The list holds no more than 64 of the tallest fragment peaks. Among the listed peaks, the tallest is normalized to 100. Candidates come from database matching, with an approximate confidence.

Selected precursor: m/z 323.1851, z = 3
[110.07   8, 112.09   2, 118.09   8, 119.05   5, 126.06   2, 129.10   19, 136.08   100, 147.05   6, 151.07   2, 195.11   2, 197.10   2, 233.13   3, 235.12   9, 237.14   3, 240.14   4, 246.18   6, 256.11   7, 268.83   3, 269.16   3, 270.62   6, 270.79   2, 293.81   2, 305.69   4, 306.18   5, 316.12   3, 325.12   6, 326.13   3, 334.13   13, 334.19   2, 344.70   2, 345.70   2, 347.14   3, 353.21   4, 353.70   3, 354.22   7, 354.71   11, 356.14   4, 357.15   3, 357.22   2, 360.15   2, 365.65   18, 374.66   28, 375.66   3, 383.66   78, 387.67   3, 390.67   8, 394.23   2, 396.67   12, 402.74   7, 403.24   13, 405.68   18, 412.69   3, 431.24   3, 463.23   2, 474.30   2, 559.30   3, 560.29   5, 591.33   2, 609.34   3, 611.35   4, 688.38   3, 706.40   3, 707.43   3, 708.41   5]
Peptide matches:
- YPPHVQKV - high
Modified residues: none | Formula: C46H70N12O11 | Precursor error: +4.9 ppm | Backbone bonds with an ion: 5 of 7 | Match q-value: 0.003 | Protein's organism: Homo sapiens | Observed mass: 966.533 Da | Residues the ladder does not order: H4-Q6
Peak annotations: H immonium = 110.07, y1 = 118.09, Y immonium = 136.08, a2 = 233.13, y2 = 246.18, y7³⁺ = 268.83, y5²⁺ = 305.69, int. PHV = 334.19, y6-NH3²⁺ = 345.70, y6²⁺ = 354.22, y3-NH3 = 357.22, y7-NH3²⁺ = 394.23, y7²⁺ = 402.74, int. PPHV = 431.24, int. PPHVQ = 559.30, y6 = 707.43

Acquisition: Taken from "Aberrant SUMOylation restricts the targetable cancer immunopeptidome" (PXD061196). The sample was prepared from Homo sapiens. The sample: strain: Karpas-1106P; material: cells (cell line); health: primary mediastinal large B-cell lymphoma; extract: HLA class-I bound peptides (W6/32 immunopurification). Digestion: none; peptides measured without protease treatment. The mass spectrometer used was Q Exactive, with HCD as the fragmentation method.